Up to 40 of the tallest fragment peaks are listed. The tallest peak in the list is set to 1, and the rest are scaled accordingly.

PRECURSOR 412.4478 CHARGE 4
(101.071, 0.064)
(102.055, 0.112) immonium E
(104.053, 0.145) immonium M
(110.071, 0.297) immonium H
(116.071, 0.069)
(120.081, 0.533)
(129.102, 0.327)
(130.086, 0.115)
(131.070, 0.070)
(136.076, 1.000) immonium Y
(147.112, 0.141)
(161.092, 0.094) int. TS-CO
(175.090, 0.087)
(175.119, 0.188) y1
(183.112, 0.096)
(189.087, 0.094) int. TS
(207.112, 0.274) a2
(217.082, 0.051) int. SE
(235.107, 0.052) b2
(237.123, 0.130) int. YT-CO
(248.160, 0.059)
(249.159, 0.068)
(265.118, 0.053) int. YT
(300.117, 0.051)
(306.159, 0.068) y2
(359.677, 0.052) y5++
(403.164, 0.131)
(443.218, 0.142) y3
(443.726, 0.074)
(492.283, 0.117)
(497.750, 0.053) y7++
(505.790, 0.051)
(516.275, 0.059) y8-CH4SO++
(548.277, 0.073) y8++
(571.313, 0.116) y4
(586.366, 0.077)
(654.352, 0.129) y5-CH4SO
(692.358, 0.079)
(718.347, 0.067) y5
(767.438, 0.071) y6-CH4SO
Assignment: AYTSETYLM(ox)KHMR
Estimated confidence: near certain
PTMs: oxidation on M9 | Molecular formula: C71H111N19O22S2 | Precursor error: +1.7 ppm | Explained intensity: 60% | Residues whose order the peaks leave open: A1-Y2, T3-E5, Y7-L8

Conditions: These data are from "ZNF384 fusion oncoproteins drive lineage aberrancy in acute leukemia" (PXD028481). Organism of origin: Homo sapiens. Sample details: extract: RIME chromatin immunoprecipitation. Proteins were subjected to digestion with trypsin. Fragmentation by HCD; spectra measured on Q Exactive.